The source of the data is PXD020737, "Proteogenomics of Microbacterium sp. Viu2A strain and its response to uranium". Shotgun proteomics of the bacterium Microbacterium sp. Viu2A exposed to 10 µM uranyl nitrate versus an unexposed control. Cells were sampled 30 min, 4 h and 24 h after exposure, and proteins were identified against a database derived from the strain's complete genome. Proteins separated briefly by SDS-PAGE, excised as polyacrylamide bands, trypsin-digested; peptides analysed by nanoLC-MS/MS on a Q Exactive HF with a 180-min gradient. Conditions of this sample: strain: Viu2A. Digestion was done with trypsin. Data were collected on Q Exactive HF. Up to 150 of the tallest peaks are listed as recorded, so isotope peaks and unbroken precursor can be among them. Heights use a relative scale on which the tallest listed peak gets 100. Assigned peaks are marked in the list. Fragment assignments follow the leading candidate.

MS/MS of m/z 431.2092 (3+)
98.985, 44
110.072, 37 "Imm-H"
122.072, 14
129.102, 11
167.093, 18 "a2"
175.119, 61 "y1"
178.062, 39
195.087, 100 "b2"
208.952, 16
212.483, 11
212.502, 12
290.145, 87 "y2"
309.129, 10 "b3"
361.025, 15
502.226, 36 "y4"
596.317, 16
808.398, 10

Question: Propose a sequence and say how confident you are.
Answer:
  GHNPLRDPDDR (secure, 99%)

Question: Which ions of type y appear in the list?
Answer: y1, y2 and y4.

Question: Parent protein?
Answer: Glucose-6-phosphate dehydrogenase (zwf, A0ACD4BAP3, Microbacterium maritypicum), residues 8 to 18.

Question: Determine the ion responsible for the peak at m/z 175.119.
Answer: Peak m/z 175.119 -> y1: the last residue (R), charge 1+.

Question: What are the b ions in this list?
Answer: b2 and b3.